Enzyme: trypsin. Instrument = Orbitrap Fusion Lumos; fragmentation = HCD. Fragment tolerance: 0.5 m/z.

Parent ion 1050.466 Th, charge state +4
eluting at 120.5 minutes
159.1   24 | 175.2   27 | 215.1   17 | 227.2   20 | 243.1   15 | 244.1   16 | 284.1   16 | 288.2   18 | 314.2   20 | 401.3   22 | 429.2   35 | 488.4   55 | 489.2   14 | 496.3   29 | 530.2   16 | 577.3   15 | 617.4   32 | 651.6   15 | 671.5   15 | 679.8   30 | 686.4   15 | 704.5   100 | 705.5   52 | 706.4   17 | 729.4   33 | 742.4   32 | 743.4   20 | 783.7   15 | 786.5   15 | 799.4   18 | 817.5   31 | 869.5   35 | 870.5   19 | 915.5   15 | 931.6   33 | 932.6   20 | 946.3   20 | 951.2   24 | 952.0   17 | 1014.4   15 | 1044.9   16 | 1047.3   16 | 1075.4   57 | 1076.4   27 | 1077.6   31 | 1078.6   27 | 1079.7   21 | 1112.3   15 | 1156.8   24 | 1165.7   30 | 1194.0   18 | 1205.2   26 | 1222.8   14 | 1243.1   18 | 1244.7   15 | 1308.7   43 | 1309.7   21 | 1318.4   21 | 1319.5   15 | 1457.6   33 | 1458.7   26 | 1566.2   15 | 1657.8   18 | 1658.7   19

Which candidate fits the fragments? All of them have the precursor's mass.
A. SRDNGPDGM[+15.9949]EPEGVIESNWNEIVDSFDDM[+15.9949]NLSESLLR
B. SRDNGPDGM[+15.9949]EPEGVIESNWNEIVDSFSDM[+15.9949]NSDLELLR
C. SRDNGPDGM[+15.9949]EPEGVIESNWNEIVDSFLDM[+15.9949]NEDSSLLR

Answer: A
In terms of matched b and y ions, the counts are 25 for A, 18 for B and 19 for C.

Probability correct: 99%
Peak annotations:
mz,ion
159.1,W immonium
175.2,y(1)
227.2,b(2)-NH3
244.1,b(2)
288.2,y(2)
314.2,b(6)++
401.3,y(3)
488.4,y(4)
489.2,y(4) isotope
530.2,b(5)
617.4,y(5)
651.6,b(12)++
679.8,b(13)++
686.4,y(6)-H2O
704.5,y(6)
705.5,y(6) isotope
729.4,b(14)++
742.4,b(7)
743.4,b(7) isotope
799.4,b(8)
817.5,y(7)
931.6,y(8)
932.6,y(8) isotope
946.3,b(9)
951.2,b(18)++
1075.4,b(10)
1076.4,b(10) isotope
1078.6,y(9)
1079.7,y(9) isotope
1156.8,b(21)-H2O++
1165.7,b(21)++
1308.7,y(11)
1309.7,y(11) isotope
1457.6,b(14)
1458.7,b(14) isotope
1657.8,y(14)
1658.7,y(14) isotope